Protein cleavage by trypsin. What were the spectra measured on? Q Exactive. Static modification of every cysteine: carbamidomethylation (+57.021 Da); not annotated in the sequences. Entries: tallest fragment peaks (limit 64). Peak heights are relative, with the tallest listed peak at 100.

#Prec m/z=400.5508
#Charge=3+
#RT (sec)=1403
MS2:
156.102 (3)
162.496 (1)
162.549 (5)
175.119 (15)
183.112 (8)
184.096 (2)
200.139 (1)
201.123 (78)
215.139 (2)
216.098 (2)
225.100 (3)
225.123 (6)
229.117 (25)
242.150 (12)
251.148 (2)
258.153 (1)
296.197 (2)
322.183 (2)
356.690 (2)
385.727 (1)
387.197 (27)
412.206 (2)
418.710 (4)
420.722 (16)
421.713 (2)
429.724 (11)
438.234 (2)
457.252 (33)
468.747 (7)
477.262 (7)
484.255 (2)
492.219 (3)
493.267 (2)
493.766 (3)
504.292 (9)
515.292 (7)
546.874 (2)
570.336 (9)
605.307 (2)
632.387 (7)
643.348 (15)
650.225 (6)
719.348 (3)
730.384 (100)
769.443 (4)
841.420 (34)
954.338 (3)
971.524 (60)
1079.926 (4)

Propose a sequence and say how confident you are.
#1 DLLQSGAKPDR (confident, 99%)

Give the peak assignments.
175.119 -> y1; 200.139 -> int(AK); 201.123 -> a2; 216.098 -> int(QS); 229.117 -> b2; 242.150 -> int(LQ); 258.153 -> y4^2+; 322.183 -> y6^2+; 356.690 -> y7-H2O^2+; 387.197 -> y3; 420.722 -> y8-H2O^2+; 429.724 -> y8^2+; 477.262 -> y9-H2O^2+; 515.292 -> y4; 643.348 -> y6; 730.384 -> y7; 841.420 -> y8-NH3; 971.524 -> y9

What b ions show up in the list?
b2.

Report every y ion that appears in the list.
y1, y3, y4, y6, y7, y8 and y9.

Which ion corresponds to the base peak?
The peak at m/z 730.384 belongs to y7, i.e. the last 7 residues (SGAKPDR), charge 1+.